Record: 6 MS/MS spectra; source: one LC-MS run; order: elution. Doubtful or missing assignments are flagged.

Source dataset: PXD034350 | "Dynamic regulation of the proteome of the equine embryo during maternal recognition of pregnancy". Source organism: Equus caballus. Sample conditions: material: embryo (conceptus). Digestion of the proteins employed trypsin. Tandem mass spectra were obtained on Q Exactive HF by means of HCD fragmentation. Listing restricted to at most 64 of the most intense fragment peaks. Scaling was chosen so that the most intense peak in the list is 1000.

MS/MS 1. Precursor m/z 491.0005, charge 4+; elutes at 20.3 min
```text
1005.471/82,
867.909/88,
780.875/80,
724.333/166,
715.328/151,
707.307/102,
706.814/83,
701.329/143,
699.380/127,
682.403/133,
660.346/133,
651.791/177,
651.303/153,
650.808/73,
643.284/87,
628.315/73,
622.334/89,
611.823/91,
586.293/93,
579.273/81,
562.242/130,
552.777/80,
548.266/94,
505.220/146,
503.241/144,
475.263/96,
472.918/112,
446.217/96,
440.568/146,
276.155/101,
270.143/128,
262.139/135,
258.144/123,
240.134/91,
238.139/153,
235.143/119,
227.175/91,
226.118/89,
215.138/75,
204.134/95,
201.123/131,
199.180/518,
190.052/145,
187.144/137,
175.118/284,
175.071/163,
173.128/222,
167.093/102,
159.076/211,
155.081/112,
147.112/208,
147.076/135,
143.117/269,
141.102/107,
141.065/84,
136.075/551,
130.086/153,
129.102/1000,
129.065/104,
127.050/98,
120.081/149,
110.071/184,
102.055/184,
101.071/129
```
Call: unassigned

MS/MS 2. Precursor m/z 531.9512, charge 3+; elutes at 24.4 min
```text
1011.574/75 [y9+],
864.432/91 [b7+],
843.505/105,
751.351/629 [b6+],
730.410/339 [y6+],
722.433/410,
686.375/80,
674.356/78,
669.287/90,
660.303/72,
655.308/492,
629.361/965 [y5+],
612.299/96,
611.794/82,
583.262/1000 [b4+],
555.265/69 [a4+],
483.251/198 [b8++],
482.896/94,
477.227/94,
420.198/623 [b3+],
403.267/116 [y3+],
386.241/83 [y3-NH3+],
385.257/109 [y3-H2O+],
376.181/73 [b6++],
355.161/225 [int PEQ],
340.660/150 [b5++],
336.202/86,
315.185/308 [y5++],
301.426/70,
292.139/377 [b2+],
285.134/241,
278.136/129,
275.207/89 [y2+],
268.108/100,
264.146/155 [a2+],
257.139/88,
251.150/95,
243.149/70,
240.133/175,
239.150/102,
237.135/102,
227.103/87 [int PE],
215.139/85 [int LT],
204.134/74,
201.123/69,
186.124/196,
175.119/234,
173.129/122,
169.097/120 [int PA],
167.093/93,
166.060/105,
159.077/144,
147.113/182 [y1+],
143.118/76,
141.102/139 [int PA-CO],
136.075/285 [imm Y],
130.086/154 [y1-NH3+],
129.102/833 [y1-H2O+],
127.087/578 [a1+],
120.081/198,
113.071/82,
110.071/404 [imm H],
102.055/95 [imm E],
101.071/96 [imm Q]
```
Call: (cam)-PHQYPALTPEQKK (weak, 50%); or PH(cam)QYPALTPEQKK (very weak, 20%); or anything else (very weak, 30%)
Too few site-determining ions to place the modification firmly.

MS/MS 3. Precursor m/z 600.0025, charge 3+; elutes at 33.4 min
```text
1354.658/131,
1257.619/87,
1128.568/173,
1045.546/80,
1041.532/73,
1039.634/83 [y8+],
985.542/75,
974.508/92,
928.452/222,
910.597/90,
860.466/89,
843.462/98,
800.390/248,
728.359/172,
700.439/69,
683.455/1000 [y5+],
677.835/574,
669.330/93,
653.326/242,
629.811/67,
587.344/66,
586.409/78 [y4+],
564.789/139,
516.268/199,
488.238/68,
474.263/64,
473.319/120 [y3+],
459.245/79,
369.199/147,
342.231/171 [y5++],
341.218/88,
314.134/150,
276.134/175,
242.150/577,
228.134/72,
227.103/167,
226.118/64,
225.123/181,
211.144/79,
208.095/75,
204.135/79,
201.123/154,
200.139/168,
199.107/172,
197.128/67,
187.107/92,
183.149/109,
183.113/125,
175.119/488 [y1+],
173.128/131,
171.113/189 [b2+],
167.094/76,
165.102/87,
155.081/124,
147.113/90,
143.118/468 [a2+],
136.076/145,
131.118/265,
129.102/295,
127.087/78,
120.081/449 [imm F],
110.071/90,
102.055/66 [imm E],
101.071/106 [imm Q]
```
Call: AVFQANQENIPILK(cam)R (moderate, 75%); or anything else (very weak, 25%)

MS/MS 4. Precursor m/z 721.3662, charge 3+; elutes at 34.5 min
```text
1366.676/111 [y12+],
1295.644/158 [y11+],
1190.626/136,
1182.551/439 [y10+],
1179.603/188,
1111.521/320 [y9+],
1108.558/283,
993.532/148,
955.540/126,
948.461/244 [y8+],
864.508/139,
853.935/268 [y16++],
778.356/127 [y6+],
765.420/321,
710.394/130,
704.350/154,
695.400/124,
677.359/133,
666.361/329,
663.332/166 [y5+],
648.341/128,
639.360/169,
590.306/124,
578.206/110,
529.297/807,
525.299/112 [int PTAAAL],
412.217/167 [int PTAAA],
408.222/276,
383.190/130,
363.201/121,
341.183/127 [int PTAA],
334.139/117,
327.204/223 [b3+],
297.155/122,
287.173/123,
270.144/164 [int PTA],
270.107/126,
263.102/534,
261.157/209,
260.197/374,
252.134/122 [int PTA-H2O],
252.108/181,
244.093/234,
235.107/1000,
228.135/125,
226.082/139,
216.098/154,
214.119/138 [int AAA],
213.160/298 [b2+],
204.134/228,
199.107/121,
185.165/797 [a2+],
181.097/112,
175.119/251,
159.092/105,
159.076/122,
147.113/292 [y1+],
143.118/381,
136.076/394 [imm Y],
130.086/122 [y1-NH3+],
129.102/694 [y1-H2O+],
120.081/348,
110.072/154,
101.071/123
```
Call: VINEPTAAALAYGLDKSE(cam)DK (very weak, 30%); or VINEPTAAALAYGLDKSED(cam)K (very weak, 30%); or VINEPTAAALAYGLDK(cam)SEDK (very weak, 10%); or anything else (very weak, 30%)
Too few site-determining ions to place the modification firmly.

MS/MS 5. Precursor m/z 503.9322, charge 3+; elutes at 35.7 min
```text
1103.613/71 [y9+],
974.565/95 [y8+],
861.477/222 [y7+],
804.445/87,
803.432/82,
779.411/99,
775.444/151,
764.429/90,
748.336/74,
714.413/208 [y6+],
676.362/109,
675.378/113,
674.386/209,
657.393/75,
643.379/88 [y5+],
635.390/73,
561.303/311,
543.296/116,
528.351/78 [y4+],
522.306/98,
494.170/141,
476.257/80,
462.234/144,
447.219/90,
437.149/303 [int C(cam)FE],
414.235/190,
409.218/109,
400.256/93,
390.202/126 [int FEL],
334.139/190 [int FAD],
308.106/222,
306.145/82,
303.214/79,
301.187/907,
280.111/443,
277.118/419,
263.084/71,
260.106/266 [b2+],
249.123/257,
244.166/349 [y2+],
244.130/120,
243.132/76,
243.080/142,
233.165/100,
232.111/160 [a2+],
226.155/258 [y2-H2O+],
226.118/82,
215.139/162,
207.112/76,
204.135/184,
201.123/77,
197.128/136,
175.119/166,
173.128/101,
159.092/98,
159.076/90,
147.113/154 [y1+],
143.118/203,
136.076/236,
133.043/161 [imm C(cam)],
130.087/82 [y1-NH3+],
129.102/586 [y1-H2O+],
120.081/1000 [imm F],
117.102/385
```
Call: VC(cam)FELFADK(cam)VPK (weak, 45%); or VC(cam)FELFAD(cam)KVPK (very weak, 5%); or anything else (weak, 50%)
Too few site-determining ions to place the modification firmly.

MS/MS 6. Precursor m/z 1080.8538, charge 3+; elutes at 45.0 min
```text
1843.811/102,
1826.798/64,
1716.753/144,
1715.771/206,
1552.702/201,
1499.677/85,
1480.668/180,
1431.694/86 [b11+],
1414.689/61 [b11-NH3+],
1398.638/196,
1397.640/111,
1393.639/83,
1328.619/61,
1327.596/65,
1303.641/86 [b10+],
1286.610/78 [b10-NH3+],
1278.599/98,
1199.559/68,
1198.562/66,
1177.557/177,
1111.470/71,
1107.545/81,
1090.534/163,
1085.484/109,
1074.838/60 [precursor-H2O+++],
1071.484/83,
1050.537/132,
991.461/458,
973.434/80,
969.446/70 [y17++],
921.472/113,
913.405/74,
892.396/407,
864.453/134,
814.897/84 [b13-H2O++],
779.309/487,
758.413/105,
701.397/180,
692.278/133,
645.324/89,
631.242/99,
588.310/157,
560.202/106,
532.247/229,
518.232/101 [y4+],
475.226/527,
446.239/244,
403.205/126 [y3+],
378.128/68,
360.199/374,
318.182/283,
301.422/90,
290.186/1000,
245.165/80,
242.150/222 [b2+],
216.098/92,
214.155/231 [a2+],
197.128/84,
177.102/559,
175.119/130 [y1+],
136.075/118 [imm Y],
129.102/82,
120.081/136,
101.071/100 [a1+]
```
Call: QLYEEEIRELQSQISDTSVVLS(fo)M(ox)DNNR (very weak, 10%); or QLYEEEIRELQSQISDTS(fo)VVLSM(ox)DNNR (very weak, 10%); or QLYEEEIRELQS(fo)QISDTSVVLSM(ox)DNNR (very weak, 5%); or QLYEEEIRELQSQISDT(fo)SVVLSM(ox)DNNR (very weak, 5%); or anything else (moderate, 70%)
Too few site-determining ions to place the modification firmly.